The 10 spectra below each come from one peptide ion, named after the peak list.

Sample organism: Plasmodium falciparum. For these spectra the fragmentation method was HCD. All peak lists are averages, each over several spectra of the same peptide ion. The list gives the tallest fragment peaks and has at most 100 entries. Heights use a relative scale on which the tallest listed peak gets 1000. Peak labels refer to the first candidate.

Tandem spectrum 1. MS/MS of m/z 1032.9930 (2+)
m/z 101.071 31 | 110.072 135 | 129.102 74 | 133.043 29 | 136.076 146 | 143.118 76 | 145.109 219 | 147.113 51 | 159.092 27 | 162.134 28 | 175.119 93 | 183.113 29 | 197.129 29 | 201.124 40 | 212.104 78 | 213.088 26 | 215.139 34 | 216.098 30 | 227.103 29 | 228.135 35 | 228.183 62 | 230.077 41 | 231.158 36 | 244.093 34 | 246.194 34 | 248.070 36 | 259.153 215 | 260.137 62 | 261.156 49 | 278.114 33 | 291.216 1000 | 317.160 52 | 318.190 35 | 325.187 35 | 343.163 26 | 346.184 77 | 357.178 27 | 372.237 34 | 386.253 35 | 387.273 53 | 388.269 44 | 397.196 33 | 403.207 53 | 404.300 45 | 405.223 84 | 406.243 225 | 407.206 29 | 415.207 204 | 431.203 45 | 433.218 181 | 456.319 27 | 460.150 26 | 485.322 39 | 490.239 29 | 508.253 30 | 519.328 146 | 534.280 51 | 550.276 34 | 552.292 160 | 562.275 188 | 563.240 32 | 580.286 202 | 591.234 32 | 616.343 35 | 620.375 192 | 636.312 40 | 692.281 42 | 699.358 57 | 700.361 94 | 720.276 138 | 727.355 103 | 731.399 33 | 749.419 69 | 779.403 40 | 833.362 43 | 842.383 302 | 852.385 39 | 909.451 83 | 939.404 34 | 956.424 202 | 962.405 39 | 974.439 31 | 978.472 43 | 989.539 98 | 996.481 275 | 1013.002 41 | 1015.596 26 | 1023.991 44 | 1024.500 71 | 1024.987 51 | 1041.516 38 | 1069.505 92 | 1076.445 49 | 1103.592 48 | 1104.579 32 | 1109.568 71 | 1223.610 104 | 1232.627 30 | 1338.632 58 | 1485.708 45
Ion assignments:
291.216  y1 +K[iTRAQ4plex]
406.243  y2 +D
519.328  y3 +L
620.375  y4 +T
749.419  y5 +E
909.451  y6 +C[Carbamidomethyl]
996.481  y7 +S
1109.568  y8 +I
1223.610  y9 +N
1338.632  y10 +D
1485.708  y11 +F
259.153  b1 +[iTRAQ4plex]-N
346.184  b2 +S
433.218  b3 +S
580.286  b4 +F
727.355  b5 +F
842.383  b6 +D
956.424  b7 +N
1069.505  b8 +I
978.472  y7-H2O
415.207  b3-H2O
562.275  b4-H2O
939.404  b7-NH3
231.158  a1
318.190  a2
405.223  a3
552.292  a4
699.358  a5
1041.516  a8
1023.991  precursor-H2O^2
183.113  IS-H2O internal
197.129  TL-H2O internal
201.124  IS internal
215.139  TL internal
228.135  NI internal
230.077  DN internal
248.070  SC[Carbamidomethyl] internal
343.163  DNI internal
133.043  imm(C(cam))
145.109  cleaved tag
1024.500  precursor-H2O^2 iso1
1024.987  precursor-H2O^2 iso2
Proposed peptides: {"[iTRAQ4plex]-NSSFFDNISC[Carbamidomethyl]ETLDK[iTRAQ4plex]": "99%"}

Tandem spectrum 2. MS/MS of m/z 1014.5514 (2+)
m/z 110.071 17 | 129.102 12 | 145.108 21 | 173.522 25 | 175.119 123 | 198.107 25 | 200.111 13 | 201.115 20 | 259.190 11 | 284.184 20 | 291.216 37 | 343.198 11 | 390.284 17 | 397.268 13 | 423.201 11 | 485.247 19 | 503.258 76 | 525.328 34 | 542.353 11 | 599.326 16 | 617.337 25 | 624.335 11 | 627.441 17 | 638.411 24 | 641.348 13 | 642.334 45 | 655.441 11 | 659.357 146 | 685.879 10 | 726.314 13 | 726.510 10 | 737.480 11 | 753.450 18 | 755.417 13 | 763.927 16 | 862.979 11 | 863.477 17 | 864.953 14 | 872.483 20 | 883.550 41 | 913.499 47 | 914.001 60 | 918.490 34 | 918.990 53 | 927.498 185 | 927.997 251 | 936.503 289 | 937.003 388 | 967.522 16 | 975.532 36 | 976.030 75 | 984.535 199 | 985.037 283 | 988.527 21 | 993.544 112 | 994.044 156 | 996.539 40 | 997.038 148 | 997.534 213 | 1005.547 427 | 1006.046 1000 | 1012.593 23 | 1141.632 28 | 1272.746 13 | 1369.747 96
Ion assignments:
175.119  y1 +R
503.258  y4 +AQE
659.357  y5 +R
542.353  b3 +[iTRAQ4plex]-RIQ
655.441  b4 +L
883.550  b6 +VE
1012.593  b7 +E
1141.632  b8 +E
1369.747  b10 +LD
862.979  b13^2 +RAQ
927.498  b14^2 +E
485.247  y4-H2O
641.348  y5-H2O
642.334  y5-NH3
397.268  b2-NH3
525.328  b3-NH3
638.411  b4-NH3
737.480  b5-NH3
918.490  b14-H2O^2
918.990  b14-NH3^2
627.441  a4
1005.547  precursor-H2O^2
1006.046  precursor-NH3^2
145.108  cleaved tag
863.477  b13^2 iso1
927.997  b14^2 iso1
Proposed peptides: {"[iTRAQ4plex]-RIQLVEEELDRAQER": "99%"}

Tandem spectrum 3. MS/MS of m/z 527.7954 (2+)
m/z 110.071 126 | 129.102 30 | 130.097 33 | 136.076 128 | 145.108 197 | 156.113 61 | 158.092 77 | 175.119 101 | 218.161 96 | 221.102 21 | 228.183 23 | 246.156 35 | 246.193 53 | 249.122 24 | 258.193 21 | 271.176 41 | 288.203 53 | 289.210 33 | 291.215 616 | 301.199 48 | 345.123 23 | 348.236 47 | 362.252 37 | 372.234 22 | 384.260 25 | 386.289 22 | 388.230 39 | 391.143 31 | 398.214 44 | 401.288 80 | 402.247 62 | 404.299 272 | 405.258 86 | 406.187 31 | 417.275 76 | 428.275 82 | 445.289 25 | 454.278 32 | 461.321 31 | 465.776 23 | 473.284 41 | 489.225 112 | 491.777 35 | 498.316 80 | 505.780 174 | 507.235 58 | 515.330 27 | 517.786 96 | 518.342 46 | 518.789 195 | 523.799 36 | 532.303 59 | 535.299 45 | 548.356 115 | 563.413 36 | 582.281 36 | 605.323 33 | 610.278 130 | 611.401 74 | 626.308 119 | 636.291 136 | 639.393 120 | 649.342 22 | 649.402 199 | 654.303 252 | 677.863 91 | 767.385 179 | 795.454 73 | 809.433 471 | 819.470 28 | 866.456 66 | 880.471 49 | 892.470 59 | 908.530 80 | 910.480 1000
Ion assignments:
175.119  y1 +R
288.203  y2 +L
401.288  y3 +I
548.356  y4 +F
649.402  y5 +T
809.433  y6 +C[Carbamidomethyl]
246.156  b1 +[iTRAQ4plex]-T
406.187  b2 +C[Carbamidomethyl]
507.235  b3 +T
654.303  b4 +F
767.385  b5 +I
880.471  b6 +L
158.092  y1-NH3
271.176  y2-NH3
384.260  y3-NH3
489.225  b3-H2O
636.291  b4-H2O
218.161  a1
626.308  a4
518.789  precursor-H2O^2
145.108  cleaved tag
Proposed peptides: {"[iTRAQ4plex]-TC[Carbamidomethyl]TFILR": "99%"}

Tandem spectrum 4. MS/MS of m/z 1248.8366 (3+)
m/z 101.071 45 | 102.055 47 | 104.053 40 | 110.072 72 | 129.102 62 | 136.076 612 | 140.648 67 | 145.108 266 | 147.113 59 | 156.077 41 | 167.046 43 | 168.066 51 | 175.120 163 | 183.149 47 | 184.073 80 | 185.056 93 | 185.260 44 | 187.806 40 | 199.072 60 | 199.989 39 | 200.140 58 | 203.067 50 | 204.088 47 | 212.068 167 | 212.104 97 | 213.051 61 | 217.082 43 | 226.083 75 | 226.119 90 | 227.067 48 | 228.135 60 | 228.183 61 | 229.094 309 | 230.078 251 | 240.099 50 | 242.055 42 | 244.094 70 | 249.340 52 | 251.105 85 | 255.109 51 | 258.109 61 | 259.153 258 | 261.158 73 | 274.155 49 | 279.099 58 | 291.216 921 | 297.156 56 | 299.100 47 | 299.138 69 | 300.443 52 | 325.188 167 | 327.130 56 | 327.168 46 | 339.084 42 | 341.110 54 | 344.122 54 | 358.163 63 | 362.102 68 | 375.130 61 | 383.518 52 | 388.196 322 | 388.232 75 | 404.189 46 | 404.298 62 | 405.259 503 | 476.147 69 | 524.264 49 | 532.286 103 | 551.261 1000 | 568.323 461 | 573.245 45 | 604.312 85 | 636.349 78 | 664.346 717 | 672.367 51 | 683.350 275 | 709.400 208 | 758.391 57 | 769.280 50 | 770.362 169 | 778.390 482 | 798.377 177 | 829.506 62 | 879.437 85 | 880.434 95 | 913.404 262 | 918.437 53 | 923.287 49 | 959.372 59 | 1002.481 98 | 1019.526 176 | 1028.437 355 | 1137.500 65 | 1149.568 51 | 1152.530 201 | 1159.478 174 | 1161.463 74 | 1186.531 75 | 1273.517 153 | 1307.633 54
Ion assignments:
291.216  y1 +K[iTRAQ4plex]
405.259  y2 +N
568.323  y3 +Y
683.350  y4 +D
798.377  y5 +D
913.404  y6 +D
1028.437  y7 +D
1159.478  y8 +M
1273.517  y9 +N
259.153  b1 +[iTRAQ4plex]-N
388.196  b2 +E
551.261  b3 +Y
664.346  b4 +I
778.390  b5 +N
879.437  b6 +T
1152.530  b9 +GTD
388.232  y2-NH3
636.349  a4
185.056  DS-H2O internal
199.072  TD-H2O internal
200.140  IN-CO internal
203.067  DS internal
217.082  TD internal
226.083  EN-H2O internal
228.135  IN internal
229.094  NN internal
230.078  ND internal
244.094  EN internal
251.105  DY-CO internal
279.099  DY internal
299.138  YY-CO internal
327.130  YY internal
362.102  DMD internal
476.147  NDMD internal
102.055  imm(E)
104.053  imm(M)
136.076  imm(Y)
145.108  cleaved tag
880.434  b6 iso1
Proposed peptides: {"[iTRAQ4plex]-NEYINTGTDSSTENDMDYYNNMDDDDYNK[iTRAQ4plex]": "99%"}

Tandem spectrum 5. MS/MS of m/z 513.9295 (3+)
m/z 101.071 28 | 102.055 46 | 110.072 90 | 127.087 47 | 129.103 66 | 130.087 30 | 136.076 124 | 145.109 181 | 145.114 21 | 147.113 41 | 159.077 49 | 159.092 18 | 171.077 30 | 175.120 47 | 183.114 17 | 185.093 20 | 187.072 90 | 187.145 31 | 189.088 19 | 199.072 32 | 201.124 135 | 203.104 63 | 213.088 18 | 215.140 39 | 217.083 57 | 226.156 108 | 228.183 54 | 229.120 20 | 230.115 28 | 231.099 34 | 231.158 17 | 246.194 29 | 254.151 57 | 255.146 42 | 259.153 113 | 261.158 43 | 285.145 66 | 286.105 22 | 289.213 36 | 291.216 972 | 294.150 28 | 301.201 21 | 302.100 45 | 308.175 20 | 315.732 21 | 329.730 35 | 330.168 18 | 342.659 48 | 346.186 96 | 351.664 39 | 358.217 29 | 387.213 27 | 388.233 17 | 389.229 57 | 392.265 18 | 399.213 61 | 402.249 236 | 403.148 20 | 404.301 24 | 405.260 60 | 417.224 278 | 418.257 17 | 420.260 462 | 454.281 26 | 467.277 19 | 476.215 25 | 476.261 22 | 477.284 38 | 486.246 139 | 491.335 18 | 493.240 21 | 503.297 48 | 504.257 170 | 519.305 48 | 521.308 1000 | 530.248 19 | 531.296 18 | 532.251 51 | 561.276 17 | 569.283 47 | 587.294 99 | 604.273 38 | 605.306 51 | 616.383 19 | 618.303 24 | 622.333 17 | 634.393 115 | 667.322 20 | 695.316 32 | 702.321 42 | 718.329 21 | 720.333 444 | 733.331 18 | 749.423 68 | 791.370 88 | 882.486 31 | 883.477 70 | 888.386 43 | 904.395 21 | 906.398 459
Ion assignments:
291.216  y1 +K[iTRAQ4plex]
420.260  y2 +E
521.308  y3 +T
261.158  y3^2
634.393  y4 +I
749.423  y5 +D
259.153  b1 +[iTRAQ4plex]-N
346.186  b2 +S
417.224  b3 +A
504.257  b4 +S
605.306  b5 +T
720.333  b6 +D
791.370  b7 +A
906.398  b8 +D
402.249  y2-H2O
503.297  y3-H2O
616.383  y4-H2O
399.213  b3-H2O
486.246  b4-H2O
587.294  b5-H2O
702.321  b6-H2O
888.386  b8-H2O
231.158  a1
389.229  a3
476.261  a4
159.077  SA internal
171.077  ST-H2O internal
187.072  DA internal
187.145  IT-CO internal
189.088  ST internal
199.072  TD-H2O internal
201.124  DI-CO internal
203.104  TE-CO internal
213.088  TE-H2O internal
215.140  IT internal
217.083  TD internal
229.120  DI internal
231.099  TE internal
302.100  DAD internal
330.168  DIT internal
403.148  TDAD internal
102.055  imm(E)
145.109  cleaved tag
Proposed peptides: {"[iTRAQ4plex]-NSASTDADITEK[iTRAQ4plex]": "99%"}

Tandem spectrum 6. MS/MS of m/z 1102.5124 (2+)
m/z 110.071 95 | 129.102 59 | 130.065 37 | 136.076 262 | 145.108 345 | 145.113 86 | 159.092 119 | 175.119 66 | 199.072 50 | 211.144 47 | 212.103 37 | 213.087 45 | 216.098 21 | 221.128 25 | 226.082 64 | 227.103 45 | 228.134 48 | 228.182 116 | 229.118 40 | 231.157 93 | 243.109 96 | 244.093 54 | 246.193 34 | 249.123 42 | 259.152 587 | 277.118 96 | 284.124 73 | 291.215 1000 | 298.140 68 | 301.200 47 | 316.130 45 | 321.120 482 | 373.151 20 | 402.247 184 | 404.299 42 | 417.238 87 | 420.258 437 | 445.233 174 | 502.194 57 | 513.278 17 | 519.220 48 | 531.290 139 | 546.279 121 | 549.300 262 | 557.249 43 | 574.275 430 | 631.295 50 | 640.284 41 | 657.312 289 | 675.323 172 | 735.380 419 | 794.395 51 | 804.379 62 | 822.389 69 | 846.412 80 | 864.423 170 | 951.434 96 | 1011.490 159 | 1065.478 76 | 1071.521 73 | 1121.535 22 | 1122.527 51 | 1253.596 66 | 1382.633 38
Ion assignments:
291.215  y1 +K[iTRAQ4plex]
420.258  y2 +E
549.300  y3 +E
735.380  y4 +W
864.423  y5 +E
1011.490  y6 +F
1253.596  y8 +NQ
1382.633  y9 +E
259.152  b1 +[iTRAQ4plex]-N
445.233  b2 +W
574.275  b3 +E
675.323  b4 +T
822.389  b5 +F
951.434  b6 +E
1065.478  b7 +N
402.247  y2-H2O
531.290  y3-H2O
846.412  y5-H2O
1121.535  y7-H2O
1122.527  y7-NH3
557.249  b3-NH3
657.312  b4-H2O
804.379  b5-H2O
231.157  a1
417.238  a2
546.279  a3
794.395  a5
216.098  EN-CO internal
221.128  TF-CO internal
226.082  EN-H2O internal
243.109  NQ internal
244.093  EN internal
249.123  TF internal
277.118  FE internal
316.130  WE internal
519.220  FENQ internal
159.092  imm(W)
145.108  cleaved tag
Proposed peptides: {"[iTRAQ4plex]-NWETFENQFEWEEK[iTRAQ4plex]": "99%"}

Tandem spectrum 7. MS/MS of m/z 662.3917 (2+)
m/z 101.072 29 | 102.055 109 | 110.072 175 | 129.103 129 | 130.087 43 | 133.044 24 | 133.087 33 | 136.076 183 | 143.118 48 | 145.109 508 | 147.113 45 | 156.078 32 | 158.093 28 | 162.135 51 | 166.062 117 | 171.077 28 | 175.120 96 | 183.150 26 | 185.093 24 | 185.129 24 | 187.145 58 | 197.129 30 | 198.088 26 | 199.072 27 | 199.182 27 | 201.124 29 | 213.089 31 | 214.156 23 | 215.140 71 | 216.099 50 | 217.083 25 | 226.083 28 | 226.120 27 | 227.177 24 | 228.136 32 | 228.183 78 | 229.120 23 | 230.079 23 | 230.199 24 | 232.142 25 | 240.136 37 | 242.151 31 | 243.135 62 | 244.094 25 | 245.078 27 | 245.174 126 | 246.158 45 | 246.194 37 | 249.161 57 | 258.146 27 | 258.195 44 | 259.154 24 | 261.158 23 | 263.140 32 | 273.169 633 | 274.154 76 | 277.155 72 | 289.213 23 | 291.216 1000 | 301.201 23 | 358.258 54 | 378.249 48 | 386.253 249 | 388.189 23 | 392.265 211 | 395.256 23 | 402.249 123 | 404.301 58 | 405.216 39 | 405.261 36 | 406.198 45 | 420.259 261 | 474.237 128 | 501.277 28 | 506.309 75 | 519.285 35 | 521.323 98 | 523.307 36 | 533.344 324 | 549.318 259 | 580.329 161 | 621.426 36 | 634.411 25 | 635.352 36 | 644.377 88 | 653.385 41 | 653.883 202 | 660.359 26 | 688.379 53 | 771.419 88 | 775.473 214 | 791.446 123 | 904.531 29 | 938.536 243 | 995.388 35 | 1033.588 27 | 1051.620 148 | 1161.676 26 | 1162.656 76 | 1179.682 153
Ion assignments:
291.216  y1 +K[iTRAQ4plex]
420.259  y2 +E
533.344  y3 +L
775.473  y5 +LE
938.536  y6 +Y
1051.620  y7 +I
273.169  b1 +[iTRAQ4plex]-Q
386.253  b2 +I
549.318  b3 +Y
791.446  b5 +LE
904.531  b6 +L
402.249  y2-H2O
644.377  y4-H2O
245.174  a1
358.258  a2
521.323  a3
653.385  precursor-H2O^2
653.883  precursor-NH3^2
215.140  LE-CO internal
243.135  LE internal
249.161  IY-CO internal
277.155  IY internal
388.189  YLE-H2O internal
406.198  YLE internal
519.285  IYLE internal
101.072  imm(Q)
102.055  imm(E)
136.076  imm(Y)
145.109  cleaved tag
Proposed peptides: {"[iTRAQ4plex]-QIYLELEK[iTRAQ4plex]": "99%"}

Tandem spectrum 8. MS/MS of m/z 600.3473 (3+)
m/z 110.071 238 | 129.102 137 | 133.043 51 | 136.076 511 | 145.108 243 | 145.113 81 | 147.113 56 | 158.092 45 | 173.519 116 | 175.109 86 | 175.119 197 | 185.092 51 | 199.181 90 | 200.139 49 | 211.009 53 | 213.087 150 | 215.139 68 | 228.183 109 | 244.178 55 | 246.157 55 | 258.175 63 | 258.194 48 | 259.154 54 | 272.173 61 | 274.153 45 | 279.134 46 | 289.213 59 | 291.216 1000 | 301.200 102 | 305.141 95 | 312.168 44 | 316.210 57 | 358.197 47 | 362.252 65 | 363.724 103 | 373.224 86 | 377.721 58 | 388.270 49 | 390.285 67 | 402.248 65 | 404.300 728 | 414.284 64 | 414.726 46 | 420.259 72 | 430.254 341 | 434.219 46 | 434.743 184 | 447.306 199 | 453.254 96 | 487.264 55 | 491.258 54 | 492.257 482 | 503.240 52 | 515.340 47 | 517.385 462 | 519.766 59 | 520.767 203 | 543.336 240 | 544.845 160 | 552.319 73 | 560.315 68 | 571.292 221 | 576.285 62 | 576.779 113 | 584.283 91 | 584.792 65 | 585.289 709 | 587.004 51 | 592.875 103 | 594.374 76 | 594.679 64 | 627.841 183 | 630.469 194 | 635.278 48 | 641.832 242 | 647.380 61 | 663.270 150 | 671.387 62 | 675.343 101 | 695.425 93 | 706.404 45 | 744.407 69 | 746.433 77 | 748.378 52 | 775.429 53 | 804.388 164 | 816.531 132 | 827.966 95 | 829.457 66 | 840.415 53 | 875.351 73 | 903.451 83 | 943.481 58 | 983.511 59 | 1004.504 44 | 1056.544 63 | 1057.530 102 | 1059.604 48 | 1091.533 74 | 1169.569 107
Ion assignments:
291.216  y1 +K[iTRAQ4plex]
404.300  y2 +I
517.385  y3 +I
630.469  y4 +I
816.531  y6 +GE
377.721  b4^2
434.743  b5^2 +N
983.511  b6 +D
492.257  b6^2
520.767  b7^2 +G
1169.569  b8 +E
585.289  b8^2
641.832  b9^2 +I
576.285  b8-H2O^2
576.779  b8-NH3^2
594.679  precursor-NH3^3
136.076  imm(Y)
145.108  cleaved tag
Proposed peptides: {"[iTRAQ4plex]-SK[iTRAQ4plex]SYNDGEIIIK[iTRAQ4plex]": "99%"}

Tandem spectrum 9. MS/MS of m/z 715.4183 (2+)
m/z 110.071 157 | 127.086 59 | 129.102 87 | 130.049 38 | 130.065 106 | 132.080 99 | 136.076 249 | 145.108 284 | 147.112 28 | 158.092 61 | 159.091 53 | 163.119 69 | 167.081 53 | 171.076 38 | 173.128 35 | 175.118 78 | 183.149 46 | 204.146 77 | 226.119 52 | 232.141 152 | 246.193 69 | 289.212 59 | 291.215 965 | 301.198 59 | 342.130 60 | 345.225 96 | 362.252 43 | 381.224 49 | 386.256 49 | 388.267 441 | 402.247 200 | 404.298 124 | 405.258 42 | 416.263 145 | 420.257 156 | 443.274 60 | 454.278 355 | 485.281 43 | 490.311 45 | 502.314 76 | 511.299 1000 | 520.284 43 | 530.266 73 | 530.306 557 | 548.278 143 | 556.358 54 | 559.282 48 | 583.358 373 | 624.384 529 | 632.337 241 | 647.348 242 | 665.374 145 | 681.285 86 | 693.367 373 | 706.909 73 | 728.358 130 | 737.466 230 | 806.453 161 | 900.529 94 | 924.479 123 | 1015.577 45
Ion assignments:
291.215  y1 +K[iTRAQ4plex]
454.278  y2 +Y
511.299  y3 +G
624.384  y4 +I
737.466  y5 +L
900.529  y6 +Y
232.141  b1 +[iTRAQ4plex]-S
345.225  b2 +I
416.263  b3 +A
530.306  b4 +N
693.367  b5 +Y
806.453  b6 +L
204.146  a1
388.267  a3
502.314  a4
665.374  a5
706.909  precursor-NH3^2
136.076  imm(Y)
145.108  cleaved tag
Proposed peptides: {"[iTRAQ4plex]-SIANYLIGYK[iTRAQ4plex]": "99%"}

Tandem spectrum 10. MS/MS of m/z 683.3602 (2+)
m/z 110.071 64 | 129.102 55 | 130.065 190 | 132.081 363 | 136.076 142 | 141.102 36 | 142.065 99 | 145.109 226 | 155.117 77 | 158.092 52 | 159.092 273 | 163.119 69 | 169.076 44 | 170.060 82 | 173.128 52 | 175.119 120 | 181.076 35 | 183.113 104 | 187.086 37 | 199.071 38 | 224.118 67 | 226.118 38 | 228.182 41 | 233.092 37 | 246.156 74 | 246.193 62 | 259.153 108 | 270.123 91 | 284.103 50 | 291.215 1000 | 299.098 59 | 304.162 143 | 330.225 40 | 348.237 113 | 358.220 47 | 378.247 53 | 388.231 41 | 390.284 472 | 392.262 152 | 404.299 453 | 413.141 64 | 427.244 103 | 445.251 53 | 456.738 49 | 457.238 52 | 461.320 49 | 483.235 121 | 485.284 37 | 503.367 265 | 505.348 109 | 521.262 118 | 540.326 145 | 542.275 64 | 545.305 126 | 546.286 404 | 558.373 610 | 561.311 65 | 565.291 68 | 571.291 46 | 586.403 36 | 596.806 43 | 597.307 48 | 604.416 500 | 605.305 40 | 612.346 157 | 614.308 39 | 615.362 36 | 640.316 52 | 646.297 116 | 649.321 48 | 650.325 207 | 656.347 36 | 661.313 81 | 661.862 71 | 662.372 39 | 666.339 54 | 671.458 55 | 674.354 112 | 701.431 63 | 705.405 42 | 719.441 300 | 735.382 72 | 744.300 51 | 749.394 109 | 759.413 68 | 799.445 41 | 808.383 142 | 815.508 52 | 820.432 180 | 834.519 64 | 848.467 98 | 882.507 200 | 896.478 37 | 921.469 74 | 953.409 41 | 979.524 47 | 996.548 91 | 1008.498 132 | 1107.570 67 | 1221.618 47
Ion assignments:
175.119  y1 +R
304.162  y2 +E
546.286  y4 +IE
661.313  y5 +D
808.383  y6 +F
921.469  y7 +L
1008.498  y8 +S
1107.570  y9 +V
259.153  b1 +[iTRAQ4plex]-N
358.220  b2 +V
445.251  b3 +S
705.405  b5 +LF
820.432  b6 +D
158.092  y1-NH3
427.244  b3-H2O
540.326  b4-H2O
330.225  a2
674.354  precursor-H2O^2
145.109  cleaved tag
Proposed peptides: {"[iTRAQ4plex]-NVSLFDIEER": "99%"}